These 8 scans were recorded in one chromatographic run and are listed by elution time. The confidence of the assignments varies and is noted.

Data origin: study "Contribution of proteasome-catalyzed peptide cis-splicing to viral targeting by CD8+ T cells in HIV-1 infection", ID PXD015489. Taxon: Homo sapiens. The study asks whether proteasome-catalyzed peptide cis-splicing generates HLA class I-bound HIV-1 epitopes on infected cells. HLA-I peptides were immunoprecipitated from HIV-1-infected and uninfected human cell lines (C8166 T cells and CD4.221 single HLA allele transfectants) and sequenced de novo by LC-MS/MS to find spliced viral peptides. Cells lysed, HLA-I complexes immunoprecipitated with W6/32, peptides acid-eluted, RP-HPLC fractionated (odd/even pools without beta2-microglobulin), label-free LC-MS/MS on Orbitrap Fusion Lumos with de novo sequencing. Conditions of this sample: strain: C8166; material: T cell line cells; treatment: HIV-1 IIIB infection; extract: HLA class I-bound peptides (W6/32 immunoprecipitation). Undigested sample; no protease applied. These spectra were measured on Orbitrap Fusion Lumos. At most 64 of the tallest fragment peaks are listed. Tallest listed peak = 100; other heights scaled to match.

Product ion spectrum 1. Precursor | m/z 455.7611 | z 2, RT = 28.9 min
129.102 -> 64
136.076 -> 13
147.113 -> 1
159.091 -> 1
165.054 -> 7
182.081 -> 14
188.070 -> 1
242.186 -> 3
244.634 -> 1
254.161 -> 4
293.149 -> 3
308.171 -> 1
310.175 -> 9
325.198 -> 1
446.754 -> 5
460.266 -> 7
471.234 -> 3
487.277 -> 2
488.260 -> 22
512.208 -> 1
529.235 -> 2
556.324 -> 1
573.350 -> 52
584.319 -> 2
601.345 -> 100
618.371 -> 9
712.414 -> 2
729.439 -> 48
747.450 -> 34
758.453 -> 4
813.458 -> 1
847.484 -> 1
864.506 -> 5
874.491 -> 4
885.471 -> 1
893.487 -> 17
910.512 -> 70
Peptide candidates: no peptide assigned
Observed mass: 909.508 Da

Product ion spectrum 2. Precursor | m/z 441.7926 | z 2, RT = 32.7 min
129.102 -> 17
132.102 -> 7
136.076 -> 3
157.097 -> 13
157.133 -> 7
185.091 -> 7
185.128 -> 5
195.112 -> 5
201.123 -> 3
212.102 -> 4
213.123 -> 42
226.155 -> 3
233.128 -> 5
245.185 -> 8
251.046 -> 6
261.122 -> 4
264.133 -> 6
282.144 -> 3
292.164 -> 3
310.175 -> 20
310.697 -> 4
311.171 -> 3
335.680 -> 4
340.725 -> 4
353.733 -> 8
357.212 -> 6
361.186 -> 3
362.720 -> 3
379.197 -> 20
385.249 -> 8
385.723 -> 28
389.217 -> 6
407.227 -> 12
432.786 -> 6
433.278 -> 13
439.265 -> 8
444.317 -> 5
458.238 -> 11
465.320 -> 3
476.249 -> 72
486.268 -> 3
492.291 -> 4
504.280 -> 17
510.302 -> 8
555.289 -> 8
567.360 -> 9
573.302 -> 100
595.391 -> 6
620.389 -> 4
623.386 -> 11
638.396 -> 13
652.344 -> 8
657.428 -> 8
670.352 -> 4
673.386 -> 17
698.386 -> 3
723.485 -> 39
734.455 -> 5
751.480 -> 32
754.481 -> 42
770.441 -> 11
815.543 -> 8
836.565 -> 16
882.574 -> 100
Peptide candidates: {"KPNVKALL": "85%", "KPGGGLKLL": "5%"}
More than one peptide fits the precursor and some of the fragments.
Share of listed intensity explained: 35%; Backbone bonds with an ion: 6 of 7; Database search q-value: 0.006; From protein: MAGUK p55 subfamily member 7 (MPP7, Q5T2T1); Observed mass: 881.571 Da
What each peak is (best match):
129.102 -> 17 [?]
132.102 -> 7 [y1]
136.076 -> 3 [?]
157.097 -> 13 [?]
157.133 -> 7 [?]
185.091 -> 7 [?]
185.128 -> 5 [?]
195.112 -> 5 [?]
201.123 -> 3 [?]
212.102 -> 4 [?]
213.123 -> 42 [?]
226.155 -> 3 [b2]
233.128 -> 5 [?]
245.185 -> 8 [y2]
251.046 -> 6 [?]
261.122 -> 4 [?]
264.133 -> 6 [?]
282.144 -> 3 [?]
292.164 -> 3 [?]
310.175 -> 20 [?]
310.697 -> 4 [b6-H2O++]
311.171 -> 3 [?]
335.680 -> 4 [?]
340.725 -> 4 [?]
353.733 -> 8 [?]
357.212 -> 6 [?]
361.186 -> 3 [?]
362.720 -> 3 [?]
379.197 -> 20 [?]
385.249 -> 8 [?]
385.723 -> 28 [?]
389.217 -> 6 [?]
407.227 -> 12 [?]
432.786 -> 6 [prec-H2O++]
433.278 -> 13 [prec-NH3++]
439.265 -> 8 [b4]
444.317 -> 5 [y4]
458.238 -> 11 [?]
465.320 -> 3 [?]
476.249 -> 72 [?]
486.268 -> 3 [?]
492.291 -> 4 [?]
504.280 -> 17 [?]
510.302 -> 8 [?]
555.289 -> 8 [?]
567.360 -> 9 [b5]
573.302 -> 100 [?]
595.391 -> 6 [?]
620.389 -> 4 [b6-H2O]
623.386 -> 11 [?]
638.396 -> 13 [b6]
652.344 -> 8 [?]
657.428 -> 8 [y6]
670.352 -> 4 [?]
673.386 -> 17 [?]
698.386 -> 3 [?]
723.485 -> 39 [a7]
734.455 -> 5 [b7-NH3]
751.480 -> 32 [b7]
754.481 -> 42 [y7]
770.441 -> 11 [?]
815.543 -> 8 [?]
836.565 -> 16 [?]
882.574 -> 100 [prec]

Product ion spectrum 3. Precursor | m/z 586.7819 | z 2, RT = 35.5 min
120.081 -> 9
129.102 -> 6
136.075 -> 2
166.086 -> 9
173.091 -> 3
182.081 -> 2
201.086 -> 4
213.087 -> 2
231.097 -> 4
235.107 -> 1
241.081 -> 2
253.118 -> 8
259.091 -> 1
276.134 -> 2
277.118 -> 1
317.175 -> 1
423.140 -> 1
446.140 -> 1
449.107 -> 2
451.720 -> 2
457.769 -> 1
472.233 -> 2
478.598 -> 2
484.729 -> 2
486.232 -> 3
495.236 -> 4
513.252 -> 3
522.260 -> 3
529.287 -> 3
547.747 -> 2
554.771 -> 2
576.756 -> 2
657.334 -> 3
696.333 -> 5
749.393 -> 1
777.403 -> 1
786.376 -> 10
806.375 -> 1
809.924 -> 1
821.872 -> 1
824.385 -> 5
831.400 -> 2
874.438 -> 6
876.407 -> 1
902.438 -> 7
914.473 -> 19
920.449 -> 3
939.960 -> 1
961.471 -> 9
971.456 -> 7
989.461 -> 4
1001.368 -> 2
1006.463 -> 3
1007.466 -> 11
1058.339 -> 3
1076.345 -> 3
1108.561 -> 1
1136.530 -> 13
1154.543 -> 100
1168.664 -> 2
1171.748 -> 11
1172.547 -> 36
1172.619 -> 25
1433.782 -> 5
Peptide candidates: {"EEKERTFSF": "99%"}
Share of listed intensity explained: 23%; Backbone bonds with an ion: 6 of 8; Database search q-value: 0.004; From protein: Ribosomal protein S6 kinase alpha-4 (RPS6KA4, O75676); Observed mass: 1171.549 Da
What each peak is:
120.081 -> 9 [imm. F]
129.102 -> 6 [?]
136.075 -> 2 [?]
166.086 -> 9 [y1]
173.091 -> 3 [?]
182.081 -> 2 [?]
201.086 -> 4 [?]
213.087 -> 2 [?]
231.097 -> 4 [a2]
235.107 -> 1 [y2-H2O]
241.081 -> 2 [b2-H2O]
253.118 -> 8 [y2]
259.091 -> 1 [b2]
276.134 -> 2 [?]
277.118 -> 1 [?]
317.175 -> 1 [?]
423.140 -> 1 [?]
446.140 -> 1 [?]
449.107 -> 2 [?]
451.720 -> 2 [b7-H2O++]
457.769 -> 1 [?]
472.233 -> 2 [?]
478.598 -> 2 [?]
484.729 -> 2 [?]
486.232 -> 3 [?]
495.236 -> 4 [b8-H2O++]
513.252 -> 3 [y8-H2O++]
522.260 -> 3 [y8++]
529.287 -> 3 [?]
547.747 -> 2 [?]
554.771 -> 2 [?]
576.756 -> 2 [?]
657.334 -> 3 [y5]
696.333 -> 5 [?]
749.393 -> 1 [?]
777.403 -> 1 [?]
786.376 -> 10 [y6]
806.375 -> 1 [?]
809.924 -> 1 [?]
821.872 -> 1 [?]
824.385 -> 5 [?]
831.400 -> 2 [?]
874.438 -> 6 [?]
876.407 -> 1 [?]
902.438 -> 7 [b7-H2O]
914.473 -> 19 [y7]
920.449 -> 3 [b7]
939.960 -> 1 [?]
961.471 -> 9 [?]
971.456 -> 7 [?]
989.461 -> 4 [b8-H2O]
1001.368 -> 2 [?]
1006.463 -> 3 [?]
1007.466 -> 11 [?]
1058.339 -> 3 [?]
1076.345 -> 3 [?]
1108.561 -> 1 [?]
1136.530 -> 13 [?]
1154.543 -> 100 [?]
1168.664 -> 2 [?]
1171.748 -> 11 [?]
1172.547 -> 36 [?]
1172.619 -> 25 [?]
1433.782 -> 5 [?]
Probably co-isolated: AEFQGRSTEF, 2+, precursor 586.27. Ions: 201.086 [b2]; 696.333 [y6]; 824.385 [y7]; 971.456 [y8]; 1006.463 [b9]

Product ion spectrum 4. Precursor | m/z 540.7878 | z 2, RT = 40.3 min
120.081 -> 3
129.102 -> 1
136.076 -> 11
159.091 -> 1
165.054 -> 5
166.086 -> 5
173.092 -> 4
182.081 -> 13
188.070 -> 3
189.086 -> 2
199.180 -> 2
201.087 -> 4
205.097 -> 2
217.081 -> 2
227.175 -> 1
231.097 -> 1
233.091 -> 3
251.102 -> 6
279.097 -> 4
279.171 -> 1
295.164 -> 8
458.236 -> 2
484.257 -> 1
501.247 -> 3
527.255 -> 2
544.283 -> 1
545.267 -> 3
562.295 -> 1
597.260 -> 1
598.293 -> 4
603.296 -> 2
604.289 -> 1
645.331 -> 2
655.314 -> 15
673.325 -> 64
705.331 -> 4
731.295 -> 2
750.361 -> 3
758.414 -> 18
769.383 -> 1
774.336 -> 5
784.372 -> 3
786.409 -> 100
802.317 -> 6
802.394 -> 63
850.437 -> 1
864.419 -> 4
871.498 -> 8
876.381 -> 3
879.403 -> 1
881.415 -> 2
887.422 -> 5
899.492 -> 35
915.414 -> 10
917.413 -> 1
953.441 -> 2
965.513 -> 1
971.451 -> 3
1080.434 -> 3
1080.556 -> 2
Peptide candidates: {"RTEASQLLY": "95%"}
Share of listed intensity explained: 62%; Backbone bonds with an ion: 5 of 8; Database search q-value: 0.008; From protein: Dedicator of cytokinesis protein 9 (DOCK9, Q9BZ29); Observed mass: 1079.561 Da
What each peak is:
120.081 -> 3 [?]
129.102 -> 1 [?]
136.076 -> 11 [imm. Y]
159.091 -> 1 [?]
165.054 -> 5 [?]
166.086 -> 5 [?]
173.092 -> 4 [int. EA-CO]
182.081 -> 13 [y1]
188.070 -> 3 [?]
189.086 -> 2 [?]
199.180 -> 2 [int. LL-CO]
201.087 -> 4 [int. EA]
205.097 -> 2 [?]
217.081 -> 2 [?]
227.175 -> 1 [int. LL]
231.097 -> 1 [int. TE]
233.091 -> 3 [?]
251.102 -> 6 [?]
279.097 -> 4 [?]
279.171 -> 1 [?]
295.164 -> 8 [y2]
458.236 -> 2 [b4]
484.257 -> 1 [?]
501.247 -> 3 [?]
527.255 -> 2 [b5-H2O]
544.283 -> 1 [?]
545.267 -> 3 [b5]
562.295 -> 1 [?]
597.260 -> 1 [?]
598.293 -> 4 [?]
603.296 -> 2 [?]
604.289 -> 1 [?]
645.331 -> 2 [a6]
655.314 -> 15 [b6-H2O]
673.325 -> 64 [b6]
705.331 -> 4 [?]
731.295 -> 2 [?]
750.361 -> 3 [?]
758.414 -> 18 [a7]
769.383 -> 1 [b7-NH3]
774.336 -> 5 [?]
784.372 -> 3 [?]
786.409 -> 100 [b7]
802.317 -> 6 [?]
802.394 -> 63 [?]
850.437 -> 1 [?]
864.419 -> 4 [?]
871.498 -> 8 [a8]
876.381 -> 3 [?]
879.403 -> 1 [?]
881.415 -> 2 [?]
887.422 -> 5 [?]
899.492 -> 35 [b8]
915.414 -> 10 [?]
917.413 -> 1 [?]
953.441 -> 2 [?]
965.513 -> 1 [?]
971.451 -> 3 [?]
1080.434 -> 3 [?]
1080.556 -> 2 [?]

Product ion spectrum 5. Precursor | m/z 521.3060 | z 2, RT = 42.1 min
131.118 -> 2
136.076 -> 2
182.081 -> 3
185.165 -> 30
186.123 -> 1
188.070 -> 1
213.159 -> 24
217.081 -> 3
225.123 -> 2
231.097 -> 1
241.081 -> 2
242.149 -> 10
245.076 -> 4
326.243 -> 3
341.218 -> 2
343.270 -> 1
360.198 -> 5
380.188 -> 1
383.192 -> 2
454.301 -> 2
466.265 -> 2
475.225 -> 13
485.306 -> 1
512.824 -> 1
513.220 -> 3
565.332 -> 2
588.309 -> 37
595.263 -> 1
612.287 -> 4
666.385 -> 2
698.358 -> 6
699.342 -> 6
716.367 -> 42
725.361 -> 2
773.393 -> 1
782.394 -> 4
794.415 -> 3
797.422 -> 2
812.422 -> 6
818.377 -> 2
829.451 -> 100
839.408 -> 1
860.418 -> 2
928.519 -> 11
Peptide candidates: {"IVLQIDNAR": "95%"}
Share of listed intensity explained: 83%; Backbone bonds with an ion: 6 of 8; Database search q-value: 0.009; Observed mass: 1040.597 Da
What each peak is:
131.118 -> 2 [?]
136.076 -> 2 [?]
182.081 -> 3 [?]
185.165 -> 30 [a2]
186.123 -> 1 [?]
188.070 -> 1 [?]
213.159 -> 24 [b2]
217.081 -> 3 [?]
225.123 -> 2 [?]
231.097 -> 1 [?]
241.081 -> 2 [?]
242.149 -> 10 [int. LQ]
245.076 -> 4 [?]
326.243 -> 3 [b3]
341.218 -> 2 [int. VLQ]
343.270 -> 1 [?]
360.198 -> 5 [y3]
380.188 -> 1 [?]
383.192 -> 2 [?]
454.301 -> 2 [b4]
466.265 -> 2 [?]
475.225 -> 13 [y4]
485.306 -> 1 [?]
512.824 -> 1 [?]
513.220 -> 3 [?]
565.332 -> 2 [?]
588.309 -> 37 [y5]
595.263 -> 1 [?]
612.287 -> 4 [?]
666.385 -> 2 [?]
698.358 -> 6 [y6-H2O]
699.342 -> 6 [y6-NH3]
716.367 -> 42 [y6]
725.361 -> 2 [?]
773.393 -> 1 [?]
782.394 -> 4 [?]
794.415 -> 3 [?]
797.422 -> 2 [?]
812.422 -> 6 [y7-NH3]
818.377 -> 2 [?]
829.451 -> 100 [y7]
839.408 -> 1 [?]
860.418 -> 2 [?]
928.519 -> 11 [y8]

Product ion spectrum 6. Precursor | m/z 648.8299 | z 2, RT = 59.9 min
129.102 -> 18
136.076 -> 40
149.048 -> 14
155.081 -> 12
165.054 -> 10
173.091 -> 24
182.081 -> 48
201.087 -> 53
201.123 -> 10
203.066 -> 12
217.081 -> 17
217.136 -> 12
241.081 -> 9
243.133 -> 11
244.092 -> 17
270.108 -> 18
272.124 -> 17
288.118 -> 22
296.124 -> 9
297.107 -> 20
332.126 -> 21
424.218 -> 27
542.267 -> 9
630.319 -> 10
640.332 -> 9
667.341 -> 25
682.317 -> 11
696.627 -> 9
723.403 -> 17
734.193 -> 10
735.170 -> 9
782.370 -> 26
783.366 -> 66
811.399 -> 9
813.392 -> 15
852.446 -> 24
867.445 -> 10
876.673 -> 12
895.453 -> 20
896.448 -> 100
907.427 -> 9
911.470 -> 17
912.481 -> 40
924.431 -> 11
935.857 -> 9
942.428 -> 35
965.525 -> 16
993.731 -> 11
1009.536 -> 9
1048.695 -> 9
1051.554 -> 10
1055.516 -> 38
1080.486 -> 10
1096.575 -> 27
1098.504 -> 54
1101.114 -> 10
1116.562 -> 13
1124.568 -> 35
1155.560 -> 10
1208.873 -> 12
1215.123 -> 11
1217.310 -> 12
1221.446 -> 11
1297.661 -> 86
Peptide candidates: {"AEMLESVIKNY": "99%"}
Share of listed intensity explained: 23%; Backbone bonds with an ion: 7 of 10; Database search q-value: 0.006; Observed mass: 1295.645 Da
What each peak is:
129.102 -> 18 [?]
136.076 -> 40 [imm. Y]
149.048 -> 14 [?]
155.081 -> 12 [?]
165.054 -> 10 [?]
173.091 -> 24 [a2]
182.081 -> 48 [y1]
201.087 -> 53 [b2]
201.123 -> 10 [?]
203.066 -> 12 [?]
217.081 -> 17 [?]
217.136 -> 12 [?]
241.081 -> 9 [?]
243.133 -> 11 [?]
244.092 -> 17 [?]
270.108 -> 18 [?]
272.124 -> 17 [?]
288.118 -> 22 [?]
296.124 -> 9 [y2]
297.107 -> 20 [?]
332.126 -> 21 [b3]
424.218 -> 27 [y3]
542.267 -> 9 [?]
630.319 -> 10 [?]
640.332 -> 9 [?]
667.341 -> 25 [?]
682.317 -> 11 [?]
696.627 -> 9 [?]
723.403 -> 17 [y6]
734.193 -> 10 [?]
735.170 -> 9 [?]
782.370 -> 26 [?]
783.366 -> 66 [?]
811.399 -> 9 [?]
813.392 -> 15 [?]
852.446 -> 24 [y7]
867.445 -> 10 [?]
876.673 -> 12 [?]
895.453 -> 20 [?]
896.448 -> 100 [?]
907.427 -> 9 [?]
911.470 -> 17 [?]
912.481 -> 40 [?]
924.431 -> 11 [?]
935.857 -> 9 [?]
942.428 -> 35 [?]
965.525 -> 16 [y8]
993.731 -> 11 [?]
1009.536 -> 9 [?]
1048.695 -> 9 [?]
1051.554 -> 10 [?]
1055.516 -> 38 [?]
1080.486 -> 10 [?]
1096.575 -> 27 [y9]
1098.504 -> 54 [?]
1101.114 -> 10 [?]
1116.562 -> 13 [?]
1124.568 -> 35 [?]
1155.560 -> 10 [?]
1208.873 -> 12 [?]
1215.123 -> 11 [?]
1217.310 -> 12 [?]
1221.446 -> 11 [?]
1297.661 -> 86 [?]

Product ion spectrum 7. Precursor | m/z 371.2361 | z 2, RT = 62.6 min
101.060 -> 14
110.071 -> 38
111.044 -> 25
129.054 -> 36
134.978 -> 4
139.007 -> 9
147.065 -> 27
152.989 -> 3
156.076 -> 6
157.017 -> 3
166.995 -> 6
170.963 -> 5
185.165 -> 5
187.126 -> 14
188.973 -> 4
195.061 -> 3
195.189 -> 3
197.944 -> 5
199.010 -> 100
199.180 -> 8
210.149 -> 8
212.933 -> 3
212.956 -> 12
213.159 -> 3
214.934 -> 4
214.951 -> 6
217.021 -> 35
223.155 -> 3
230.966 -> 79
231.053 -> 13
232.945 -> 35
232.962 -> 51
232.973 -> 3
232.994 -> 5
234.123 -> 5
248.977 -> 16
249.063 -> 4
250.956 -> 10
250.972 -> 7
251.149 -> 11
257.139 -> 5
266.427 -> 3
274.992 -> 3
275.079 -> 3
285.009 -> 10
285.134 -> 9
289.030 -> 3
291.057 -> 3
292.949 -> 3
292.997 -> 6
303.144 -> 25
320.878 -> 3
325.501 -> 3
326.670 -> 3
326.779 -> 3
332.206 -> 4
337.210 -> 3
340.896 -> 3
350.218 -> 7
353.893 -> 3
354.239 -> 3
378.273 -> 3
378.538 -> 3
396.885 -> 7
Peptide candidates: no confident match
Observed mass: 740.458 Da

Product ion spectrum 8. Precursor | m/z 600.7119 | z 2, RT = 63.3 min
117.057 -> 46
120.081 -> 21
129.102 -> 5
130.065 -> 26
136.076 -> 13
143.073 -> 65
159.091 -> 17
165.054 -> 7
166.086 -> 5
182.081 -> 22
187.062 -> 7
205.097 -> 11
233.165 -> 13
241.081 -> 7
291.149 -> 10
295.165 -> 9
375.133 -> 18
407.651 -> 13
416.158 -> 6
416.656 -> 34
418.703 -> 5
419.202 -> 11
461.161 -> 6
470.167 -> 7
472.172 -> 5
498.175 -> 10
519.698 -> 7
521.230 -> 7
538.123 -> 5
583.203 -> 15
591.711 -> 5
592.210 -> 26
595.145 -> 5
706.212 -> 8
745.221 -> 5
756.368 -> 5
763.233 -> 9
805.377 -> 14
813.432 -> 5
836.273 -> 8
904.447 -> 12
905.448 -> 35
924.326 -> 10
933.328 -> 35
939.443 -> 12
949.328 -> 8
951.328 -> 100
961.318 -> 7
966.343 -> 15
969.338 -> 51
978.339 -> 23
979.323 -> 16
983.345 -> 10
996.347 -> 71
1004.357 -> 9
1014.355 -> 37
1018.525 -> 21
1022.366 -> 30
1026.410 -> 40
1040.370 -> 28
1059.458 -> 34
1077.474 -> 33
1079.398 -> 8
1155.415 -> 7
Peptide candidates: unknown
Observed mass: 1199.409 Da